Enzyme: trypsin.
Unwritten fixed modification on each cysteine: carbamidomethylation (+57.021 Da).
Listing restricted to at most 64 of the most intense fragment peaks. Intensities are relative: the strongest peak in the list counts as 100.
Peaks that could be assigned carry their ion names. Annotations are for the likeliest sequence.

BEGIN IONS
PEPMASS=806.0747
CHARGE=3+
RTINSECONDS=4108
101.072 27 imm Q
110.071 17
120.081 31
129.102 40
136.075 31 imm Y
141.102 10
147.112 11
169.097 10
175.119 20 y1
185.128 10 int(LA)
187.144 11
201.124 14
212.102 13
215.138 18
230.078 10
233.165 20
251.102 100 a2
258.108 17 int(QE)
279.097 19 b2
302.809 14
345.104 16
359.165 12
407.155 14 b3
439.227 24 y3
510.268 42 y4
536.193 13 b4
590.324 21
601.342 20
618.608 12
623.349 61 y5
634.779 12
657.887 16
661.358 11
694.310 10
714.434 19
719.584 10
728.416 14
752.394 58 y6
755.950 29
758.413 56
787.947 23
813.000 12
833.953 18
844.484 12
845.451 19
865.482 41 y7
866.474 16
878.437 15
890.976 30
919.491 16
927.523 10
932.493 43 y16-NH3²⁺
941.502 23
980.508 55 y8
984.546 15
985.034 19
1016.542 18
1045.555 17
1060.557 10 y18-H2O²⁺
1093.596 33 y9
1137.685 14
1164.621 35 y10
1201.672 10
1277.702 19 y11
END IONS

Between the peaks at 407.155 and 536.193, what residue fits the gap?
Here the gap is 129.038, a match for glutamate (E) with its residue mass of 129.043.

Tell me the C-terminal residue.
Residue: arginine (R).

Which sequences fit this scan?
DYQELM[+15.9949]NTKLALDLEIATYR
ID confidence: 99%

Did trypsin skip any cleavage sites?
The sequence shows 1: after K9.

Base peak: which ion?
Peak at m/z 251.102, assigned a2: the first 2 residues (DY), charge 1+, minus CO.